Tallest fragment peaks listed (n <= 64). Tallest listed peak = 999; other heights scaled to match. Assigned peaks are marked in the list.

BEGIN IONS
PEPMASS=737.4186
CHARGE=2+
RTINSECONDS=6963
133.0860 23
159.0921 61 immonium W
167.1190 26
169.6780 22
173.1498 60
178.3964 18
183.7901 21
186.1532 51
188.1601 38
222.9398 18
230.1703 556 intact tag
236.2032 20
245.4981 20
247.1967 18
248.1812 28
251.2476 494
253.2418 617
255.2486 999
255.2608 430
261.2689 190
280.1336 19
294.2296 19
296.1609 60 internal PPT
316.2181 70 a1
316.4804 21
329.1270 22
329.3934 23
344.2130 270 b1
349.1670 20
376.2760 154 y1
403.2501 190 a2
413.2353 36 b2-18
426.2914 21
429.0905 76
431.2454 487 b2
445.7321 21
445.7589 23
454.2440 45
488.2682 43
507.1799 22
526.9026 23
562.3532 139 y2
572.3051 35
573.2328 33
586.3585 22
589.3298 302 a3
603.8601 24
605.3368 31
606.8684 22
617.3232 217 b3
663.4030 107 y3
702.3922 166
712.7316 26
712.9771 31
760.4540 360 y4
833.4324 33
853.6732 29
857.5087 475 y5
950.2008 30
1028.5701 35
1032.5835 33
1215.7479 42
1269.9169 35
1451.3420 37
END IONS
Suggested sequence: (+229.16)-NSWPPTWK(+229.16) (99%)
PTMs: a TMT 6/10/11-plex tag on the N-terminus and a TMT 6/10/11-plex tag on K8 | Molecular formula: C65[13C]8H106N14[15N]2O16 | Theoretical neutral mass: 1472.8182 Da | Precursor error: +3.0 ppm | Intensity explained: 46% | Bond coverage: 7 of 7 | Protein match: Glutathione S-transferase rho (A0A3Q2E7J5) | Position in protein: 250-257 | Taxon: Cyprinodon variegatus | Measured neutral mass: 1472.823 Da | Stretches of unproven order: none

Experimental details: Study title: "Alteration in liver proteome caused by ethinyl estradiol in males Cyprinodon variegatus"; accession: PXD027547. Sample source (organism): Cyprinodon variegatus. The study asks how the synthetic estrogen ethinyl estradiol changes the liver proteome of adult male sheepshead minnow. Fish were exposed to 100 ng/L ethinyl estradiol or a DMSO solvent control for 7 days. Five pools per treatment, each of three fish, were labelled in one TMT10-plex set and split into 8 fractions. Experimental condition: run type: fraction series; material: liver; sex: male; TMT mix: 5 ethinyl estradiol 100 ng/L pools and 5 solvent control (DMSO) pools; time: 7 days exposure. The proteins had been digested by trypsin. For these measurements the instrument was LTQ Orbitrap Elite.